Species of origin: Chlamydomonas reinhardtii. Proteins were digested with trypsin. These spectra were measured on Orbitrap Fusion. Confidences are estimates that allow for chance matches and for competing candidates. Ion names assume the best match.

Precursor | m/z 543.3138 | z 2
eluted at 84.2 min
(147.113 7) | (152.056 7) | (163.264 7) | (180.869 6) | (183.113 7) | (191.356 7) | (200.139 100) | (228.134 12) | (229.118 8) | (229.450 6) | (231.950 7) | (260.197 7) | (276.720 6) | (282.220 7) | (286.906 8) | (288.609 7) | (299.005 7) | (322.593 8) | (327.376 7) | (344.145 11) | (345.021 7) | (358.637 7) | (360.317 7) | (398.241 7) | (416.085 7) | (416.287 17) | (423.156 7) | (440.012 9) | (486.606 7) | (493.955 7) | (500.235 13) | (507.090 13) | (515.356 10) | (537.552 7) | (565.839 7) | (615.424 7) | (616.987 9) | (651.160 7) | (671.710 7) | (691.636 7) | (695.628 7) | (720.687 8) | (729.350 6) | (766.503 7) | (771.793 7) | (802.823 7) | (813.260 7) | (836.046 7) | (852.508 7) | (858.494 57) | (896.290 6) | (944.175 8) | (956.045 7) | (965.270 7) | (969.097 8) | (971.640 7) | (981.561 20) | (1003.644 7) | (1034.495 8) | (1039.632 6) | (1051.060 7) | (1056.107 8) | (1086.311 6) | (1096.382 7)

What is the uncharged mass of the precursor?
1084.613 Da, found by subtracting 1.00728 from the m/z and multiplying the difference by 2.

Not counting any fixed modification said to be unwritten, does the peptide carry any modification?
Negative.

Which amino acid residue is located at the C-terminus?
Lysine (K)

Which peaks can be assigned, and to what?
147.113 -> y1 +K; 260.197 -> y2 +L; 416.287 -> y4 +GV; 515.356 -> y5 +V; 858.494 -> y8 +DEV; 228.134 -> b2 +NI; 200.139 -> a2; 344.145 -> internal DEV

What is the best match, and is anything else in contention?
NIDEVVGVLK, 0.99

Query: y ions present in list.
y1, y2, y4, y5 and y8.